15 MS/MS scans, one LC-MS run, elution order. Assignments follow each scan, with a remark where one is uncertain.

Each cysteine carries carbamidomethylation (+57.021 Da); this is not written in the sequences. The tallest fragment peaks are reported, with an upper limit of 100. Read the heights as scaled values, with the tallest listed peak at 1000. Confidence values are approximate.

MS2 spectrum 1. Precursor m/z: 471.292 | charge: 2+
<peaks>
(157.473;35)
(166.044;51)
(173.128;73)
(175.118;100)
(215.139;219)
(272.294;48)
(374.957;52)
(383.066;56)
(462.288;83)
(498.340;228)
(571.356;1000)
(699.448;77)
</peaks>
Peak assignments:
b(5) 571.356
b(2) 215.139
y(1) 175.118
p-H2O²⁺ 462.288
Call: LTVKEVPR (0.60) / something unlisted (0.40)

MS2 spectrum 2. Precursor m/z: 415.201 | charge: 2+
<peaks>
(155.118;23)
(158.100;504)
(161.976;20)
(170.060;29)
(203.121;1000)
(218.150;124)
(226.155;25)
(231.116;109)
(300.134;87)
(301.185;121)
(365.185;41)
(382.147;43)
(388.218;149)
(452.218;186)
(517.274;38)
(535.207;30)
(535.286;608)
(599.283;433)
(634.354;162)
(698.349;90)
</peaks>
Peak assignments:
a(2) 203.121
y(5)-CH4SO 535.286
y(5) 599.283
y(4) 452.218
y(6)-CH4SO 634.354
y(4)-CH4SO 388.218
y(2) 218.150
y(3)-CH4SO 301.185
b(2) 231.116
y(6) 698.349
y(3) 365.185
Call: MVFSM[+15.9949]AK (0.99)
Modifications: oxidation on M5
Formula: C36H60N8O10S2
Explained intensity: 79%
Order taken from the database: A6-K7

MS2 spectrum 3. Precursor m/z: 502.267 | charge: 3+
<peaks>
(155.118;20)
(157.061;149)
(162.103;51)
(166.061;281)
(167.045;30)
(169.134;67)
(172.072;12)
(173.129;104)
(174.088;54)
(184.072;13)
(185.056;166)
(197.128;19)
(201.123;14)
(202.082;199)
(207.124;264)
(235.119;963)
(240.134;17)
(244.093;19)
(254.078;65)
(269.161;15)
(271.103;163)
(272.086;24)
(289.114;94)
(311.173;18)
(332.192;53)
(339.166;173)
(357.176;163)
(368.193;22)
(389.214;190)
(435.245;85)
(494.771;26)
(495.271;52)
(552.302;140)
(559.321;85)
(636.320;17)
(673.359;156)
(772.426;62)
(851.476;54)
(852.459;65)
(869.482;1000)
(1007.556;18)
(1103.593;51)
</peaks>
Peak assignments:
y(10) 869.482
internal PH 235.119
internal PH-CO 207.124
b(2) 202.082
y(5) 389.214
b(2)-NH3 185.056
b(3)-H2O 271.103
y(12)²⁺ 552.302
b(3) 289.114
y(10)²⁺ 435.245
y(10)-NH3 852.459
y(9) 772.426
a(2) 174.088
y(4) 332.192
y(12) 1103.593
b(3)-NH3 272.086
y(2)-NH3 201.123
b(2)-H2O 184.072
internal NG 172.072
Call: SNSIPHPINGVGGGAK (0.90)
Modifications: none
Formula: C64H105N21O21
Explained intensity: 69%
Order taken from the database: S1-N2, P5-H6, I8-V11, G13-K16

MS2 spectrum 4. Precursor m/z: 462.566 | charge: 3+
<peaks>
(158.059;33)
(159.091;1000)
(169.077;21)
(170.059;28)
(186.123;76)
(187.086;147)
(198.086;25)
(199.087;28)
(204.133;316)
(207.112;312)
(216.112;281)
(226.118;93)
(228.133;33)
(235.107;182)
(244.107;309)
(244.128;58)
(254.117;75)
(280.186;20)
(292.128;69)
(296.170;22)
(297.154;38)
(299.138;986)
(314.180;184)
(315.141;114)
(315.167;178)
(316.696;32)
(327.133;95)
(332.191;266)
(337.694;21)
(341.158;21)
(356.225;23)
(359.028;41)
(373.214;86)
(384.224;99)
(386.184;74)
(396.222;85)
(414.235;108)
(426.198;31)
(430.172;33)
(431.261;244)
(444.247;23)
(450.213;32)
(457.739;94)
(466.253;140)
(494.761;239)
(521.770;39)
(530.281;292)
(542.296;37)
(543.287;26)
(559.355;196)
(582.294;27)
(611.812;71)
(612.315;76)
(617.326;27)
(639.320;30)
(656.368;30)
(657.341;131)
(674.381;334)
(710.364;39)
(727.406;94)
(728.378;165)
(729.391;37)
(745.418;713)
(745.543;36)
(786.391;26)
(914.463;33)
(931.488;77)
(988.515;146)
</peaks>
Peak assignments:
imm W 159.091
a(2) 299.138
y(7) 745.418
y(6) 674.381
y(2) 204.133
internal YA-CO 207.112
internal GW 244.107
y(10)²⁺ 530.281
internal GW-CO 216.112
y(3) 332.191
y(4) 431.261
y(9)²⁺ 494.761
y(5) 559.355
y(3)-H2O 314.180
internal YA 235.107
y(3)-NH3 315.167
y(9) 988.515
y(8)²⁺ 466.253
y(4)-NH3 414.235
b(2) 327.133
y(7)-H2O 727.406
y(8)-NH3²⁺ 457.739
y(7)²⁺ 373.214
y(8) 931.488
y(2)-H2O 186.123
y(11)²⁺ iso1 612.315
internal AGWA 386.184
y(11)²⁺ 611.812
internal YAG 292.128
internal DK 244.128
y(10)-NH3²⁺ 521.770
internal GWAD 430.172
y(8)-NH3 914.463
internal VQ 228.133
y(6)-H2O 656.368
internal KVQ 356.225
y(6)²⁺ 337.694
Call: YYAGWADKVQGK (0.99)
Modifications: none
Formula: C65H92N16O18
Explained intensity: 83%
Order taken from the database: G11-K12

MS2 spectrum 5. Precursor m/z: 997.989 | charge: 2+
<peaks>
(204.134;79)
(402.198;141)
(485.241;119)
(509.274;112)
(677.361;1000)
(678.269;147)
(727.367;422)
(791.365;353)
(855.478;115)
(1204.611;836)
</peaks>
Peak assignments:
y(7) 677.361
y(12) 1204.611
b(7) 791.365
b(6) 678.269
b(4) 402.198
y(5) 509.274
y(2) 204.134
Call: TGDKM[+15.9949]EIPETTVPAFSAGK (0.90)
Modifications: oxidation on M5
Formula: C86H139N21O31S
Explained intensity: 80%
Order taken from the database: T1-K4, M5-E6, P8-V12, P13-A14, F15-A17, G18-K19

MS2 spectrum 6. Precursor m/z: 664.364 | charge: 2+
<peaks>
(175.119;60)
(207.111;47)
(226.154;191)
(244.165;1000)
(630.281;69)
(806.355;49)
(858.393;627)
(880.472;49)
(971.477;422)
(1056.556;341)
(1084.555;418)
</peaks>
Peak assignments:
y(2) 244.165
b(8) 858.393
b(9) 971.477
b(10) 1084.555
y(2)-H2O 226.154
b(6) 630.281
Call: REESGALDLLPK (0.90)
Modifications: none
Formula: C57H98N16O20
Explained intensity: 83%
Order taken from the database: R1-A6, L7-D8, P11-K12

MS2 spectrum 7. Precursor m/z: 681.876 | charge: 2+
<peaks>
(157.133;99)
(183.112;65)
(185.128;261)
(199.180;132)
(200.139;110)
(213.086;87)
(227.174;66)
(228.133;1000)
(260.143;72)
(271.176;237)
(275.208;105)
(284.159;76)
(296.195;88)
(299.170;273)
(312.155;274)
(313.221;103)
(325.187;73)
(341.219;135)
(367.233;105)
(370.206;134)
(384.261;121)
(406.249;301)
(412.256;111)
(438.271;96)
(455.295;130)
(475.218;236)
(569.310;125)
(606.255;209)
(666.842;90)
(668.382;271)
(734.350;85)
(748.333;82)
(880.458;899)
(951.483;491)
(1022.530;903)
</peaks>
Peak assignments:
b(3) 228.133
y(9) 1022.530
y(7) 880.458
y(8) 951.483
y(3) 406.249
internal PDV 312.155
y(5) 668.382
internal LA 185.128
internal PDVY 475.218
internal PDVYM 606.255
b(4) 341.219
internal LL-CO 199.180
y(4) 569.310
a(5) 384.261
b(5) 412.256
a(3) 200.139
y(2) 275.208
a(4) 313.221
internal LA-CO 157.133
internal PD 213.086
internal PDVYMK 734.350
internal MK 260.143
internal LL 227.174
Call: GGLLAAPDVYMKK (0.99)
Modifications: none
Formula: C62H103N15O17S
Explained intensity: 81%
Order taken from the database: G1-L3, P7-D8

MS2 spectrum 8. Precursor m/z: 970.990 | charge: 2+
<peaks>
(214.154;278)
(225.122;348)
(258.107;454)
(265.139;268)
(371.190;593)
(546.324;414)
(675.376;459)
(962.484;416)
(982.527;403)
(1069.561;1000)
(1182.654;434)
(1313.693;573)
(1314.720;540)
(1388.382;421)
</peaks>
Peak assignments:
y(10) 1069.561
b(3) 371.190
y(12) 1313.693
y(6) 675.376
internal EQ 258.107
y(11) 1182.654
p-NH3²⁺ 962.484
y(5) 546.324
y(9) 982.527
b(2)-NH3 225.122
a(2) 214.154
Call: QLEQEMLSGHIEGQTLK (0.90)
Modifications: none
Formula: C82H137N23O29S
Explained intensity: 81%
Order taken from the database: Q1-E3, Q4-E5, G9-I11, G13-K17

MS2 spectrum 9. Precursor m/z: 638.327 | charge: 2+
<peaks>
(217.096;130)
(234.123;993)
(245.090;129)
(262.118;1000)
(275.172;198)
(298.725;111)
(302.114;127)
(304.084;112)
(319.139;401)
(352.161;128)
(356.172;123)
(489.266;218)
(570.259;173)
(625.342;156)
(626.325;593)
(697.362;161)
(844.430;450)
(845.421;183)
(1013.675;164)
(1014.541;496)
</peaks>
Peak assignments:
b(2) 262.118
a(2) 234.123
y(6) 626.325
y(10) 1014.541
y(8) 844.430
b(3) 319.139
y(5) 489.266
y(3) 275.172
y(7) 697.362
b(2)-NH3 245.090
internal HVD 352.161
b(3)-NH3 302.114
internal FAH 356.172
Call: NFGIFAHVDAGK (0.99)
Modifications: none
Formula: C59H86N16O16
Explained intensity: 83%
Order taken from the database: N1-F2, V8-D9, A10-K12

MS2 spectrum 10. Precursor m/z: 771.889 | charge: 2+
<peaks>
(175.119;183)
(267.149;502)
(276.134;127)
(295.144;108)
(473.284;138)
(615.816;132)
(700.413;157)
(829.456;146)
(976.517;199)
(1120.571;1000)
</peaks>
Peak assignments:
y(10) 1120.571
a(2) 267.149
y(8) 976.517
y(1) 175.119
y(6) 700.413
y(7) 829.456
y(4) 473.284
y(11)-H2O²⁺ 615.816
internal FQ 276.134
b(2) 295.144
Call: FFQGSFENLANIR (0.99)
Modifications: none
Formula: C71H103N19O20
Explained intensity: 100%
Order taken from the database: G4-S5, N8-L9, A10-I12

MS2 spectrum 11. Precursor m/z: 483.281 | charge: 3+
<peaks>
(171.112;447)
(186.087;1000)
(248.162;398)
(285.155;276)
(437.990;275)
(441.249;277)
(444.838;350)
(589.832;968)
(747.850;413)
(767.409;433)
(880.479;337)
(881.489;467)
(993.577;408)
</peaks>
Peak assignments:
internal GQ 186.087
y(10)²⁺ 589.832
b(2) 171.112
y(6) 767.409
y(8) 993.577
y(2) 248.162
internal VGQ 285.155
Call: GLVGQIISRFETK (0.99)
Modifications: none
Formula: C65H110N18O19
Explained intensity: 65%
Order taken from the database: G1-L2, G4-Q5, S8-E11, T12-K13

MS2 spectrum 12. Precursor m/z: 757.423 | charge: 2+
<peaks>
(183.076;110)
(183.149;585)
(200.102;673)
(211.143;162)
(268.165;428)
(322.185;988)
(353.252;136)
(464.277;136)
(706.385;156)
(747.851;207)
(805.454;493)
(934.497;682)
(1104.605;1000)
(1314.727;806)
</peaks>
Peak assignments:
y(10) 1104.605
y(2) 322.185
y(12) 1314.727
y(8) 934.497
b(2) 200.102
internal PL-CO 183.149
y(7) 805.454
internal PLG 268.165
internal PL 211.143
y(6) 706.385
b(2)-NH3 183.076
Call: AQPLGIEVIVGDFR (0.90)
Modifications: none
Formula: C69H112N18O20
Explained intensity: 93%
Order taken from the database: A1-Q2, P3-L4, G5-I6, I9-D12, F13-R14

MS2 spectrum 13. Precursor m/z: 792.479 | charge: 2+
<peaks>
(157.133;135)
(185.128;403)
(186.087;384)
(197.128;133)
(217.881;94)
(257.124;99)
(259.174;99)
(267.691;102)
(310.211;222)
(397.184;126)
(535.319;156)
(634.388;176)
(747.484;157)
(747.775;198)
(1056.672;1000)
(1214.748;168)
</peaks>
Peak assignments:
y(9) 1056.672
b(2) 185.128
internal GQ 186.087
internal PVL 310.211
y(5) 634.388
y(11) 1214.748
y(6) 747.484
y(4) 535.319
a(2) 157.133
internal PV 197.128
internal AGQ 257.124
Call: IAGQGTPVLIVQFLK (0.90)
Modifications: none
Formula: C75H126N18O19
Explained intensity: 83%
Order taken from the database: I1-A2, G3-Q4, G5-T6, P7-L9, Q12-K15

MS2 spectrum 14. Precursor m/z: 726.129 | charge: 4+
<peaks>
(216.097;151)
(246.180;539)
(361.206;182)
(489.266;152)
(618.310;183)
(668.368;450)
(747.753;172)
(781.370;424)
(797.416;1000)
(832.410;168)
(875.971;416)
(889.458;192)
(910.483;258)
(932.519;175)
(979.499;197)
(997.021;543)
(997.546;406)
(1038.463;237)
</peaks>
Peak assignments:
b(7) 797.416
b(17)²⁺ 997.021
y(2) 246.180
b(6) 668.368
y(6) 781.370
b(15)²⁺ 875.971
b(9) 997.546
b(8) 910.483
y(8) 1038.463
b(9)-H2O 979.499
y(5) 618.310
y(3) 361.206
b(16)²⁺ 932.519
y(13)²⁺ 832.410
y(4) 489.266
internal SQ 216.097
Call: VSIRPDEISQIIRDQIEQYEQDVK (0.99)
Modifications: none
Formula: C125H205N35O44
Explained intensity: 94%
Order taken from the database: V1-D6, Q10-I11, I12-Q15, V23-K24

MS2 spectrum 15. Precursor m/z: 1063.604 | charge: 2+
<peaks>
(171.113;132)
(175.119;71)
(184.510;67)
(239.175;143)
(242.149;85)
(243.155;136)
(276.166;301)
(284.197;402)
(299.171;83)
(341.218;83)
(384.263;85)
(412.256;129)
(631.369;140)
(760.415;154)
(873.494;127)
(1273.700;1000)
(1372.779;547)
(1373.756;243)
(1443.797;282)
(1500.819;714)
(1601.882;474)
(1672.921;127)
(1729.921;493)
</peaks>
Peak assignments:
y(11) 1273.700
y(14) 1500.819
y(12) 1372.779
y(17) 1729.921
y(15) 1601.882
b(3) 284.197
y(2) 276.166
y(13) 1443.797
y(6) 760.415
y(5) 631.369
b(2) 171.113
y(7) 873.494
y(16) 1672.921
internal LGA 242.149
y(1) 175.119
Call: VAILGATGAVGTELLELLETR (0.99)
Modifications: none
Formula: C94H164N24O31
Explained intensity: 84%
Order taken from the database: V1-A2, G11-L14, L17-E19

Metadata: The sample: organism: Trichodesmium; material: colonies of mixed morphology; setting: open ocean surface, subtropical Atlantic; extract: SDS protein extract, tryptic digest. Peptides were produced with trypsin as the protease. These spectra were measured on Q Exactive HF.